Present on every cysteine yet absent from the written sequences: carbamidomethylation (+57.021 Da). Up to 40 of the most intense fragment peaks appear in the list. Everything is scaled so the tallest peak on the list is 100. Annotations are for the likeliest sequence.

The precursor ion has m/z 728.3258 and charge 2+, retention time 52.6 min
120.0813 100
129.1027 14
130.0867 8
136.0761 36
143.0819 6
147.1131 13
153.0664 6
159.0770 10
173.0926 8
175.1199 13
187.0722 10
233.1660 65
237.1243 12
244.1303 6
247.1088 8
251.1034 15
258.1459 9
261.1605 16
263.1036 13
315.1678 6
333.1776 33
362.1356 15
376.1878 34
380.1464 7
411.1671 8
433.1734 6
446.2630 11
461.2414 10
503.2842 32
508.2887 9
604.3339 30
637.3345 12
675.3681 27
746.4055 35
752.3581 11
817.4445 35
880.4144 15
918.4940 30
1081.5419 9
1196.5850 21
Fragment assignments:
| m/z | ion |
|---|---|
| 120.0813 | immonium F |
| 136.0761 | immonium Y |
| 175.1199 | y1 |
| 508.2887 | y4 |
| 637.3345 | y5 |
| 752.3581 | y6 |
| 880.4144 | y7 |
Best candidate: (pyro)-QFSTEQDEAYVR
Reliability: probable, 90%
PTMs: cyclisation to pyroglutamate on the N-terminus
Matched intensity: 26%
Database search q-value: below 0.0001
Protein: Probable ATP-binding protein YbiT (HMPREF9195_00952, A0AA87NUV7)
Apparently also in the isolation window: IFDYTAAATGLGEK (2+), giving y1 147.1131, b2 261.1605, y3 333.1776, b3 376.1878, y4 446.2630, y5 503.2842, y6 604.3339, y7 675.3681, y8 746.4055, y9 817.4445, y10 918.4940, y12 1196.5850

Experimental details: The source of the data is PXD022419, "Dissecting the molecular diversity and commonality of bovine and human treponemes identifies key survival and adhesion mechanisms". Sample conditions: material: cell pellet. Cleaved with trypsin. MS/MS acquired on Q Exactive.